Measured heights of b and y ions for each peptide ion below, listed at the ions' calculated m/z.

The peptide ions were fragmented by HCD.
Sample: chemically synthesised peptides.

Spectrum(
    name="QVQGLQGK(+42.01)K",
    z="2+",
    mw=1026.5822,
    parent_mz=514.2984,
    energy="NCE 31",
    mz_values=[147.113,228.134,308.195,317.218,356.193,374.240,400.735,413.214,502.298,526.298,615.382,654.357,672.404,800.462,899.531],
    intensity_values=[49.0,34.0,2.0,18.0,12.0,57.0,8.0,1.0,37.0,6.0,16.0,5.0,100.0,57.0,13.0],
    ion=["y1","b2","y5++","y2","b3","y3","y7++","b4","y4","b5","y5","b6","y6","y7","y8"]
)

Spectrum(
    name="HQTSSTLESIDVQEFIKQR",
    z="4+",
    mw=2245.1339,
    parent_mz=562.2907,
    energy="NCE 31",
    mz_values=[175.119,266.125,303.178,367.172,431.272,442.709,454.204,474.767,524.301,541.237,544.357,581.814,638.356,642.284,681.872,691.425,746.394,755.368,802.936,820.468,884.411,948.526,1047.595,1162.621],
    intensity_values=[12.0,25.0,16.0,4.0,29.0,4.0,12.0,17.0,37.0,12.0,14.0,100.0,38.0,50.0,94.0,28.0,51.0,25.0,8.0,36.0,9.0,43.0,10.0,20.0],
    ion=["y1","b2","y2","b3","y3","b8++","b4","y7++","y8++","b5","y4","y9++","y10++","b6","y11++","y5","y12++","b7","y13++","y6","b8","y7","y8","y9"]
)

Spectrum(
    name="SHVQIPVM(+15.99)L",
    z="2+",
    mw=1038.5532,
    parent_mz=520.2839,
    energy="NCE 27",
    mz_values=[132.102,225.098,279.137,324.167,331.685,378.206,381.219,452.225,454.737,475.258,565.309,588.343,662.362,761.430,908.466],
    intensity_values=[6.0,13.0,57.0,13.0,34.0,4.0,11.0,35.0,12.0,36.0,100.0,2.0,6.0,58.0,9.0],
    ion=["y1","b2","y2","b3","b6++","y3","b7++","b4","b8++","y4","b5","y5","b6","b7","b8"]
)

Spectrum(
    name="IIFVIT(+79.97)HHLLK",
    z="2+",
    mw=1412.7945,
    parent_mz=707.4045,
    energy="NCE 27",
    mz_values=[147.113,227.175,260.197,373.281,374.244,473.312,510.340,520.786,521.268,577.810,586.396,594.320,634.352,647.399,650.862,828.413,941.497,1040.565,1041.528,1154.612,1187.634],
    intensity_values=[18.0,43.0,23.0,11.0,37.0,24.0,14.0,8.0,10.0,17.0,4.0,100.0,24.0,23.0,20.0,17.0,26.0,14.0,22.0,11.0,46.0],
    ion=["y1","b2","y2","y3","b3","b4","y4","y8++","b8++","b9++","b5","y9++","b10++","y5","y10++","y6","y7","y8","b8","b9","y9"]
)

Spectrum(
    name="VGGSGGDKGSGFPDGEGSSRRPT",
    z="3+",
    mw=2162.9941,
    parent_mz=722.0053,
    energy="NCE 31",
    mz_values=[120.066,157.097,214.119,217.118,301.151,373.219,380.707,473.739,530.221,579.779,658.315,681.823,725.339,753.850,817.898,875.411,903.922,932.433,946.470,1004.459,1006.459,1032.970,1218.539],
    intensity_values=[5.9,5.9,5.9,5.9,2.9,2.9,20.6,100.0,8.8,8.8,5.9,8.8,14.7,41.2,17.7,8.8,5.9,8.8,5.9,5.9,8.8,8.8,14.7],
    ion=["y1","b2","b3","y2","b4","y3","y7++","y9++","b7","y11++","b8","y13++","y14++","y15++","y16++","y17++","y18++","y19++","y9","y21++","b12","y22++","b14"]
)